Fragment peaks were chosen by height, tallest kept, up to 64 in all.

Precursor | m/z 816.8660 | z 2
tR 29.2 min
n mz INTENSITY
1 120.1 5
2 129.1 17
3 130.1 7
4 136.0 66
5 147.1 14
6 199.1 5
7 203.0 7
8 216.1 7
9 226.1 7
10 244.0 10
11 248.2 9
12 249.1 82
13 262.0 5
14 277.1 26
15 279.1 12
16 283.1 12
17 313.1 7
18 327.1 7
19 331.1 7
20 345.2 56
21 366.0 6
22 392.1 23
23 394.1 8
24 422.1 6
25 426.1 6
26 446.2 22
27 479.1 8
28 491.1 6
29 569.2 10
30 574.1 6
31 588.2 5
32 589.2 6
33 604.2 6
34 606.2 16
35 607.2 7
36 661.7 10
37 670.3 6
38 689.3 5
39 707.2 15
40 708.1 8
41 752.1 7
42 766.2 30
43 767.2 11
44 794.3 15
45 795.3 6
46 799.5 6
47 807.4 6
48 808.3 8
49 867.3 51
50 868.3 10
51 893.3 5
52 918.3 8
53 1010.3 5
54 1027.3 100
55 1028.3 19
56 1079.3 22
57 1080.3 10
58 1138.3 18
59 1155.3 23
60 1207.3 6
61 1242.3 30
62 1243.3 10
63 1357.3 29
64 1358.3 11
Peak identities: 147.1 y1 +K | 394.1 y3 +C(+57.02)S | 707.2 y6 +PTD | 794.3 y7 +S | 893.3 y8 +V | 1079.3 y10 +GE | 1207.3 y11 +K | 604.2 y11++ | 661.7 y12++ +D | 426.1 b3 +FYD | 129.1 y1-H2O | 216.1 y2-H2O | 491.1 y4-H2O | 689.3 y6-H2O | 283.1 a2 | 136.0 Y immonium | 708.1 y6 M+1 | 795.3 y7 M+1 | 1080.3 y10 M+1
Best candidate: FYDKGEVSPTDC(+57.02)SK, probability 0.95
Mods: carbamidomethylation on C12
Elemental formula: C70H105N17O26S
Precursor mass error: +2.3 ppm
Cleavages seen: 8 of 13
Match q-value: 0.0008
From protein: Uncharacterized protein (A0A913YQI2)
Location: 1344-1357
Measured neutral mass: 1631.717 Da

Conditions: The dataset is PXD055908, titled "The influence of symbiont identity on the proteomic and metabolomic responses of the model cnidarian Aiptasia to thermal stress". Taxonomy: Exaiptasia diaphana. Conditions of this sample: material: host tissue fraction (symbionts removed). Protein cleavage by trypsin. Acquisition details: instrument Orbitrap Fusion Lumos, fragmentation HCD. Fragments were measured at unit resolution, so match them within 0.5 m/z.